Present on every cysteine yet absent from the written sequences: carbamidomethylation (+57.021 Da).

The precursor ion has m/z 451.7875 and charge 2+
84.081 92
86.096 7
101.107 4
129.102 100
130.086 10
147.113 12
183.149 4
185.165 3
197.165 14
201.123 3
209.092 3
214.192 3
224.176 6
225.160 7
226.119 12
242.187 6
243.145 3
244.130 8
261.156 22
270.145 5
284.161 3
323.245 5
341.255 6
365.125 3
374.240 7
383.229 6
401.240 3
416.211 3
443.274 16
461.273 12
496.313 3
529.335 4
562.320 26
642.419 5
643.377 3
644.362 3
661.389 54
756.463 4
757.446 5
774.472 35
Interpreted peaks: 84.081 is imm. K-NH3, 86.096 is imm. L/I, 101.107 is a1, 129.102 is y1-H2O, 130.086 is y1-NH3, 147.113 is y1, 201.123 is int VT, 214.192 is a2, 224.176 is b2-H2O, 225.160 is b2-NH3, 242.187 is b2, 243.145 is y2-H2O, 244.130 is y2-NH3, 261.156 is y2, 323.245 is b3-H2O, 341.255 is b3, 374.240 is y3, 401.240 is int LVTS, 416.211 is int TSLN, 443.274 is parent-NH3++, 461.273 is y4, 529.335 is b5, 562.320 is y5, 642.419 is b6, 643.377 is y6-H2O, 644.362 is y6-NH3, 661.389 is y6, 756.463 is b7, 757.446 is y7-NH3, 774.472 is y7
Ranking: {"KLVTSLNK": "99%"}
Precursor mass error: +0.9 ppm; Explained intensity: 89%; Bonds covered: 7 of 7; Protein match: MAR-binding filament-like protein 1-1 (KIW84_074473, A0A9D4ZZZ5); Neutral mass: 901.560 Da

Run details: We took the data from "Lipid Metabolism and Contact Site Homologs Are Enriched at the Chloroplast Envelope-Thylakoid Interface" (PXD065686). The sample was taken from Lathyrus oleraceus. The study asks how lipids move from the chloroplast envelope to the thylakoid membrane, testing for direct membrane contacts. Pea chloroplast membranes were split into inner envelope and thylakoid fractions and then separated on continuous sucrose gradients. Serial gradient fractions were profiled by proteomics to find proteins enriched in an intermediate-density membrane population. Pea chloroplasts were lysed, and membranes were separated on discontinuous then continuous sucrose gradients. Fractions were TCA-precipitated, gel-loaded and digested in-gel with trypsin. Peptides were run by nano-LC-MS/MS on a CSH C18 column with an Orbitrap Eclipse and searched with Mascot. Experimental condition: material: chloroplast membrane fraction; extract: sucrose gradient membrane fraction, in-gel tryptic digest. Peptides were generated by digestion with trypsin. Source instrument: Orbitrap Eclipse.